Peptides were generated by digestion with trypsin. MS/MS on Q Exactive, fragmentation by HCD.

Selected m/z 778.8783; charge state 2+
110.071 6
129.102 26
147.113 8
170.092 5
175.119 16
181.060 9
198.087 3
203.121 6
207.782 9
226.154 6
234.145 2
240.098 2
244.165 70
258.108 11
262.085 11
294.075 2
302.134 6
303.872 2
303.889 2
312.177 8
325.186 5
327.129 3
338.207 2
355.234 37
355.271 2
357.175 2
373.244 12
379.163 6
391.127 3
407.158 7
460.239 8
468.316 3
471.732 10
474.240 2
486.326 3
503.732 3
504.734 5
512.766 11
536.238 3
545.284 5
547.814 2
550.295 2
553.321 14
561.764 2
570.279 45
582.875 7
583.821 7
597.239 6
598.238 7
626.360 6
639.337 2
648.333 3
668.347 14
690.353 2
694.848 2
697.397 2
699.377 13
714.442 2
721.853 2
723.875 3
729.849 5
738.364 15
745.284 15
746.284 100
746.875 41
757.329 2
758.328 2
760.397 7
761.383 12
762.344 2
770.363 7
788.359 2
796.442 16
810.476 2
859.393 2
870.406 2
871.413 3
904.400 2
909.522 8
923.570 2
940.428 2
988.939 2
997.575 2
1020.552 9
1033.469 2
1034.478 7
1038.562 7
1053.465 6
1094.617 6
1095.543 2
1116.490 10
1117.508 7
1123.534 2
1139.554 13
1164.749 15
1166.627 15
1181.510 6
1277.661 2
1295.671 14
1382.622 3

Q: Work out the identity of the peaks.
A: 175.119 [y1 +R], 312.177 [y2 +H], 553.321 [y4 +LQ], 668.347 [y5 +D], 796.442 [y6 +K], 909.522 [y7 +I], 1038.562 [y8 +T[Formyl]], 1166.627 [y9 +Q], 583.821 [y9++], 1295.671 [y10 +E], 648.333 [y10++], 721.853 [y11++ +M[Oxidation]], 262.085 [b2 +NM[Oxidation]], 391.127 [b3 +E], 1117.508 [b9], 1382.622 [b11 +QH], 1020.552 [y8-H2O], 1277.661 [y10-H2O], 639.337 [y10-H2O++], 198.087 [b2-CH4SO], 327.129 [b3-CH4SO], 746.875 [precursor-CH4SO++], 770.363 [precursor-NH3++], 357.175 [DLQ internal], 110.071 [imm. H]

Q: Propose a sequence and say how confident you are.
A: NM[Oxidation]EQT[Formyl]IKDLQHR - 0.90